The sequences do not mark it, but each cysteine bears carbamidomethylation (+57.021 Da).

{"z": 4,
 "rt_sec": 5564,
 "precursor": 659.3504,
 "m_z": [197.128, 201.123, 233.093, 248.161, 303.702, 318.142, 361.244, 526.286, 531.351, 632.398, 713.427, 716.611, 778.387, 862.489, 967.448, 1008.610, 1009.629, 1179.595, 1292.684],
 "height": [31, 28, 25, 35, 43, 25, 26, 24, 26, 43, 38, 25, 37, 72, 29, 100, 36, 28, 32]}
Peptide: FKN(deam)KDFDAIVIPGYYTETGLITK (more likely than not, 80%)
Precursor neutral mass: 2633.372 Da
Peak identities: 248.161: y_2, 318.142: int. PGY, 361.244: y_3, 531.351: y_5, 632.398: y_6, 862.489: y_8, 967.448: b_8, 1179.595: b_10, 1292.684: b_11

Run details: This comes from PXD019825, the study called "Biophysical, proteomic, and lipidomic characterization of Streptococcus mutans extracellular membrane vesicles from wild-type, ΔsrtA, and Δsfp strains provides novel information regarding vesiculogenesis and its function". Source species: Streptococcus mutans serotype C. Recorded for this sample: material: cytoplasmic membrane; medium: Terleckyj defined medium; genotype: srtA deletion. The digesting enzyme was trypsin. Mass spectrometer: Q Exactive HF.